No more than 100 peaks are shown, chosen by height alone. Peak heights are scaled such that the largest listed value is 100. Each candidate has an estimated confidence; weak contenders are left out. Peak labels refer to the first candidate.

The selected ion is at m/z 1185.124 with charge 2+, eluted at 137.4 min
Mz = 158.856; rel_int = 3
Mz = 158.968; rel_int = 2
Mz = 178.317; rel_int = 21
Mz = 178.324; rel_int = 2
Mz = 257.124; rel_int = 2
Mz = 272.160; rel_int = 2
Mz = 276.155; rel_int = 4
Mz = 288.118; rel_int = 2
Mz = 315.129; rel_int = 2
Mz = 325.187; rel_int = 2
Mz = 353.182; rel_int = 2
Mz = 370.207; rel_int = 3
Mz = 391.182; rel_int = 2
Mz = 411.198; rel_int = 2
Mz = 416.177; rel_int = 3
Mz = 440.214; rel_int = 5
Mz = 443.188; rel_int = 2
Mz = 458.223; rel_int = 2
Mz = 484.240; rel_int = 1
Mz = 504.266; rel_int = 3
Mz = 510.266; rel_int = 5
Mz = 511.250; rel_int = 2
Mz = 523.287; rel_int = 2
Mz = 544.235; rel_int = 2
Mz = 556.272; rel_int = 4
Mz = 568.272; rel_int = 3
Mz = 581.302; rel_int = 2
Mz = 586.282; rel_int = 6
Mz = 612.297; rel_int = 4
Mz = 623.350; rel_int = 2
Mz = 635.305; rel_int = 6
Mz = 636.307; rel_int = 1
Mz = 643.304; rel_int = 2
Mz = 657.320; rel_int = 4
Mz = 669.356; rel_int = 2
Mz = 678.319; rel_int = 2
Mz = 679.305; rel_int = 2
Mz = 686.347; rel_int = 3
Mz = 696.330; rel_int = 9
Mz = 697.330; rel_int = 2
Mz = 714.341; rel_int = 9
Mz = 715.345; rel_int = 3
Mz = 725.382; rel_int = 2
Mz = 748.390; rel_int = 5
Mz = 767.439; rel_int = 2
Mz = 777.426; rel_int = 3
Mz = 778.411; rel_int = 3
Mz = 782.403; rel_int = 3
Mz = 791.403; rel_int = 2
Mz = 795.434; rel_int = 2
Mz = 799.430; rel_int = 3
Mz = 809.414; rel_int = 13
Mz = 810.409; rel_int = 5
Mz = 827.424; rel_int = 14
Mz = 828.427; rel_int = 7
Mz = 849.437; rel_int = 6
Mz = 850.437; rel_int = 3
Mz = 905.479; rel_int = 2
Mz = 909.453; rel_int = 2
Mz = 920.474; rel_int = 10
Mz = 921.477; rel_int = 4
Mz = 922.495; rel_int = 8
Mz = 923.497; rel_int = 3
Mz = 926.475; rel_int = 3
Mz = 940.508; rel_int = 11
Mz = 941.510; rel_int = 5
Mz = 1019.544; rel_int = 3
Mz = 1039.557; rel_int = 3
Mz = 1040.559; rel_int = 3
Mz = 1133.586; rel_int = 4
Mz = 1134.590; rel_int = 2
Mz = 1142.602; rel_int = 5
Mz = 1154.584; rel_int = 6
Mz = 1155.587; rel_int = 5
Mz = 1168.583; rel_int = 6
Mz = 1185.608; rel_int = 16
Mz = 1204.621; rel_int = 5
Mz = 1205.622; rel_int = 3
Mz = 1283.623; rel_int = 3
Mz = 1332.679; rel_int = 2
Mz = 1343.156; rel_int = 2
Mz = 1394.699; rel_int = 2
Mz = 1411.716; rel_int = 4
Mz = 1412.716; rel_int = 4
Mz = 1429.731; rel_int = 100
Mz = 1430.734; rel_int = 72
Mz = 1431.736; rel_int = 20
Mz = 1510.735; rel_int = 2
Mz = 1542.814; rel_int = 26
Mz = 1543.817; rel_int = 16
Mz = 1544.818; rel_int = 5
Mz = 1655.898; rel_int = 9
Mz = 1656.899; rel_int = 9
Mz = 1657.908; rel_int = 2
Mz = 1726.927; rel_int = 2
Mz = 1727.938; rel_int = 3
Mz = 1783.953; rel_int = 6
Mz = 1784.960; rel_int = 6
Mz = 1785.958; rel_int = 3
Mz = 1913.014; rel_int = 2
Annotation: 1429.731 -> y13, 1430.734 -> y13 13C, 1542.814 -> y14, 1431.736 -> y13 13C2, 1543.817 -> y14 13C, 827.424 -> b9, 809.414 -> b9-H2O, 940.508 -> b10, 920.474 -> y8, 714.341 -> b8, 1656.899 -> y15 13C, 696.330 -> b8-H2O, 1655.898 -> y15, 922.495 -> b10-H2O, 828.427 -> b9 13C, 849.437 -> y7, 635.305 -> y5, 586.282 -> b6, 1783.953 -> y17, 1784.960 -> y17 13C, 510.266 -> int PQANV, 1544.818 -> y14 13C2, 748.390 -> y6, 941.510 -> b10 13C, 440.214 -> b5-H2O, 1204.621 -> y11, 1412.716 -> y13-NH3, 921.477 -> y8 13C, 1133.586 -> y10, 276.155 -> y2, 1411.716 -> y13-H2O, 799.430 -> a9, 923.497 -> b10-H2O 13C, 686.347 -> a8, 715.345 -> b8 13C, 1205.622 -> y11 13C, 504.266 -> y4, 416.177 -> int TGEQ, 1019.544 -> y9, 1727.938 -> y16 13C, 850.437 -> y7 13C, 568.272 -> b6-H2O, 1785.958 -> y17 13C2, 370.207 -> int QGAI, 458.223 -> b5, 288.118 -> int TGE, 1134.590 -> y10 13C, 1332.679 -> y12, 581.302 -> int PQANVA, 315.129 -> int GEQ, 697.330 -> b8-H2O 13C, 643.304 -> b7, 411.198 -> int PQAN, 1726.927 -> y16, 391.182 -> y3, 1657.908 -> y15 13C2, 272.160 -> b3, 257.124 -> int QGA, 636.307 -> y5 13C
Match: GLTGEQGAIIPQANVATLMLDEK 0.99
Modifications: none; Share of listed intensity explained: 77%; Bonds covered: 18 of 22; Residues whose order the peaks leave open: G1-T3, G4-E5, E22-K23

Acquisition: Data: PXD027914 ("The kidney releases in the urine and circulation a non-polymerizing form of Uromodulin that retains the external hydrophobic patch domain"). The sample: organism: Homo sapiens; method: Orbitrap Fusion Lumos, trypsin digest, EThcD. The peptides result from digestion with trypsin. Ion dissociation was performed by HCD.